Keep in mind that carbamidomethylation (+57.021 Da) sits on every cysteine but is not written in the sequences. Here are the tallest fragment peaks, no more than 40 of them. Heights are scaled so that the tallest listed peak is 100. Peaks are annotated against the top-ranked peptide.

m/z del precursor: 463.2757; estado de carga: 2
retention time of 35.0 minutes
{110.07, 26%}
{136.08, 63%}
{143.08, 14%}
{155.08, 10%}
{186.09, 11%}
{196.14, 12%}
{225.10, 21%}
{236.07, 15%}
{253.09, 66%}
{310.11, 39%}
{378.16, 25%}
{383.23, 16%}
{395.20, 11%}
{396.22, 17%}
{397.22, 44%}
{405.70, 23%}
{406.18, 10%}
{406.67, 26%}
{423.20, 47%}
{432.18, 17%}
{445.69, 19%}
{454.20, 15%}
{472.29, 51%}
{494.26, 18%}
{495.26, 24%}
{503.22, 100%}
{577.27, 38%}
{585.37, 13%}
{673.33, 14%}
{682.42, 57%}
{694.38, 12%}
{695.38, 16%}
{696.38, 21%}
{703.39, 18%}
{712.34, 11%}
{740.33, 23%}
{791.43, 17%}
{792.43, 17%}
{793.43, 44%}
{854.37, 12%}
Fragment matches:
682.42 y6
472.29 y4
383.23 y7-H2O 2+
143.08 b2
585.37 y5
Best hit: AATPLPSLR
Probability correct: 0.90
Lower-ranked matches: none
Theoretical neutral mass: 924.5393 Da
Precursor mass error: -2.6 ppm
Explained intensity: 14%
Backbone bonds with an ion: 4 of 8
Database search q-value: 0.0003
Source protein: TSC22 domain family protein 4 (TSC22D4, Q9Y3Q8)
Protein positions: 209-217
Taxon: Homo sapiens

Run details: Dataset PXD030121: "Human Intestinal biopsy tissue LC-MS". The sample was sourced from Homo sapiens. The sample: material: colon biopsy tissue; clinical group: severe ulcerative colitis; treatment: none (no infliximab history). The peptides result from digestion with trypsin. How were the spectra acquired? On Orbitrap Exploris 480, using HCD.